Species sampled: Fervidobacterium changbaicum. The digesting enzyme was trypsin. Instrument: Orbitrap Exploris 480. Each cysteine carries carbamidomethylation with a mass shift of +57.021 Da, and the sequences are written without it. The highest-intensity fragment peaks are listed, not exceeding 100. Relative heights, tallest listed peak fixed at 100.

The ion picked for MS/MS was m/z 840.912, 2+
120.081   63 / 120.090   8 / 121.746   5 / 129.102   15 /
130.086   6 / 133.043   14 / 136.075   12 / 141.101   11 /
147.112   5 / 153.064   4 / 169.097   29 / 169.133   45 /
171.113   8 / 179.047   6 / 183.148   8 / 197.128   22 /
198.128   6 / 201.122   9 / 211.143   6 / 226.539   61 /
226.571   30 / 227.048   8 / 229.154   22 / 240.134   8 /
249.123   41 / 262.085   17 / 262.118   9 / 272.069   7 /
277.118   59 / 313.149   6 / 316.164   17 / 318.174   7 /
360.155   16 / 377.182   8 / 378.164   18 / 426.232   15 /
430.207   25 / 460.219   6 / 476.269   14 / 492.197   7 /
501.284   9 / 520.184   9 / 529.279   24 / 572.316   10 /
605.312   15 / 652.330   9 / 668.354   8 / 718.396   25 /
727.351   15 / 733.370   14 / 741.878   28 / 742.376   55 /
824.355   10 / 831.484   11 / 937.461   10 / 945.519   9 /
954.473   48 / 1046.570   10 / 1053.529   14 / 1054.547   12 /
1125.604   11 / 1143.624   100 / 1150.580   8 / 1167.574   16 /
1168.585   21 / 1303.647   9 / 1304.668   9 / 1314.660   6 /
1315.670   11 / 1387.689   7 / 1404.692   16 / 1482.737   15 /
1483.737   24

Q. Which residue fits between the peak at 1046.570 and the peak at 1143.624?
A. gap=97.054; residue=proline (P); residue mass=97.053

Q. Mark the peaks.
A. 147.112 y1 +K | 476.269 y4 +SLE | 605.312 y5 +E | 718.396 y6 +I | 831.484 y7 +I | 945.519 y8 +N | 1046.570 y9 +T | 1143.624 y10 +P | 572.316 y10 2+ | 1303.647 y11 +C | 652.330 y11 2+ | 1404.692 y12 +T | 277.118 b2 +FE | 378.164 b3 +T | 129.102 y1-H2O | 130.086 y1-NH3 | 1125.604 y10-H2O | 1387.689 y12-NH3 | 360.155 b3-H2O | 520.184 b4-H2O | 249.123 a2 | 313.149 int(PTN) | 426.232 int(PTNI) | 668.354 int(PTNIIE) | 120.081 immonium F | 133.043 immonium C(cam)

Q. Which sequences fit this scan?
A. FETCPTNIIESLEK 99%

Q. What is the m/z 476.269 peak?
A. mz=476.269; ion=y4; description=the last 4 residues (SLEK), charge 1+

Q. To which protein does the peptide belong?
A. IMP cyclohydrolase (CBS1_04930, A0ABX5QRN1), residues 380 to 393.

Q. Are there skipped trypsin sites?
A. Zero missed sites.

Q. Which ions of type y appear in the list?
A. y1, y4, y5, y6, y7, y8, y9, y10, y11 and y12.